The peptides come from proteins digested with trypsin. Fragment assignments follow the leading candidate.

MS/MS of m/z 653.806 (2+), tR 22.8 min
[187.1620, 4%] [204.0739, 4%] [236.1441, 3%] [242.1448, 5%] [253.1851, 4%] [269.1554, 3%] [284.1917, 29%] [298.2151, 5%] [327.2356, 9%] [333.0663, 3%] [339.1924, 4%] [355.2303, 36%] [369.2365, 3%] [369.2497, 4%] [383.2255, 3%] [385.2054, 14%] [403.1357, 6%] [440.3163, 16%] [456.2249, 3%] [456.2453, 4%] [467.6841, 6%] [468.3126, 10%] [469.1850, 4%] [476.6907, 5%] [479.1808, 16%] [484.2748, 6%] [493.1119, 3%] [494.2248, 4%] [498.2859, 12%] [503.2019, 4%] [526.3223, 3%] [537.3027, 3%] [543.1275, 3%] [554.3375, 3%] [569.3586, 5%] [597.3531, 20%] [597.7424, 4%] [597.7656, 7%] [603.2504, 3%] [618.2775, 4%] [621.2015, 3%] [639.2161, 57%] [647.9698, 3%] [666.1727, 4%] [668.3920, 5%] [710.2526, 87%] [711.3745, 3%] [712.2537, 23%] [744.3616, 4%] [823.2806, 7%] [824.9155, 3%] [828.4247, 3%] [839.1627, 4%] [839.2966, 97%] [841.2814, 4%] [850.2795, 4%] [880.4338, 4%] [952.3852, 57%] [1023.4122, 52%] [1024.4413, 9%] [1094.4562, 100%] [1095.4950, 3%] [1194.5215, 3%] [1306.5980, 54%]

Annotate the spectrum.
479.1808 y4
639.2161 y5
710.2526 y6
839.2966 y7
952.3852 y8
476.6907 y8²⁺
1023.4122 y9
1094.4562 y10
284.1917 b3
355.2303 b4
468.3126 b5
597.3531 b6
668.3920 b7
828.4247 b8
621.2015 y5-H2O
467.6841 y8-H2O²⁺
503.2019 y9-H2O²⁺
327.2356 a4
440.3163 a5
569.3586 a6
1306.5980 p
385.2054 int AALE
493.1119 int C(+57.02)GC(+57.02)D

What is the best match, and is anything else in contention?
1. LVAALEAC(+57.02)GC(+57.02)DK (confidence 0.99)

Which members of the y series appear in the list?
y4, y5, y6, y7, y8, y9 and y10.

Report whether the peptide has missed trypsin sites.
Missed sites: 0.

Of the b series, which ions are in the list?
b3, b4, b5, b6, b7 and b8.